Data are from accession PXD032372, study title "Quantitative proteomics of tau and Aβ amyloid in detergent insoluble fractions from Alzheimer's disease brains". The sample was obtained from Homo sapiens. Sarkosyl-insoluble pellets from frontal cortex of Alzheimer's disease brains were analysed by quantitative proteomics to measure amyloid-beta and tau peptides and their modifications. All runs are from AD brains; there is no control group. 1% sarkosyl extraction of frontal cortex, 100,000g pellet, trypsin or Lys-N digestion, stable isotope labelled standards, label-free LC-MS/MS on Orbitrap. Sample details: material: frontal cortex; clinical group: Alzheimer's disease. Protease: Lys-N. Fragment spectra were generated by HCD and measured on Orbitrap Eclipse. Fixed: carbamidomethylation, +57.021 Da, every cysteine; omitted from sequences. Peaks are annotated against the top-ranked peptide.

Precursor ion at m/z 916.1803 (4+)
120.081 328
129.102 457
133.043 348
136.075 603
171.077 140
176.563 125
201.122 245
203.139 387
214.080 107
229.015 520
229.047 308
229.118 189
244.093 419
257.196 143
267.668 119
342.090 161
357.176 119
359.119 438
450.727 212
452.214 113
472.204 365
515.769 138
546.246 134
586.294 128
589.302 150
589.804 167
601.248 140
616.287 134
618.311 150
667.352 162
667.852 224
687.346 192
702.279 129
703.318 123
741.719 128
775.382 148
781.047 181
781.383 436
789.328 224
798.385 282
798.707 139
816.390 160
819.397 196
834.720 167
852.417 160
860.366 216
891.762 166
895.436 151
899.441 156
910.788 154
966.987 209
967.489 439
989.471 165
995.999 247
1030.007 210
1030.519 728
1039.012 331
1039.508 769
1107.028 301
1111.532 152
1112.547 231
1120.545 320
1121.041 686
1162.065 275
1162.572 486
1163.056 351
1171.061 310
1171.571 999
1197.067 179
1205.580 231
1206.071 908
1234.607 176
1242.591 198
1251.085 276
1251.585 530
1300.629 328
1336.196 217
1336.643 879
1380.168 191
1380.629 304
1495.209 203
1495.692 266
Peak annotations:
203.139	y_2
257.196	b_2
129.102	b_2(2+)
616.287	b_5
703.318	b_6
515.769	b_9(2+)
589.302	b_10(2+)
1234.607	b_11
667.352	b_12(2+)
966.987	b_17(2+)
1039.012	b_19(2+)
1120.545	b_20(2+)
1171.061	b_21(2+)
781.047	b_21(3+)
1251.085	b_22(2+)
1300.629	b_23(2+)
798.385	b_7-18
899.441	b_8-18
450.727	b_8-17(2+)
1030.007	b_19-18(2+)
1030.519	b_19-17(2+)
1111.532	b_20-18(2+)
1162.065	b_21-18(2+)
1162.572	b_21-17(2+)
1242.591	b_22-17(2+)
357.176	int(LDQ)
359.119	int(DQD)
472.204	int(LDQD)
120.081	imm(F)
133.043	imm(C(cam))
136.075	imm(Y)
589.804	b_10(2+) 13C
667.852	b_12(2+) 13C
781.383	b_21(3+) 13C
967.489	b_17(2+) 13C
1039.508	b_19(2+) 13C
1121.041	b_20(2+) 13C
1251.585	b_22(2+) 13C
Call: KKEDDSLTIFGVAERDQGSYTCVASTELDQDLA (0.90)
Formula: C154H245N41O60S; Calculated mass: 3660.7101 Da; Bond coverage: 14 of 32; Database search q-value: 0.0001; Source protein: Neurofascin (NFASC, O94856); Precursor neutral mass: 3660.692 Da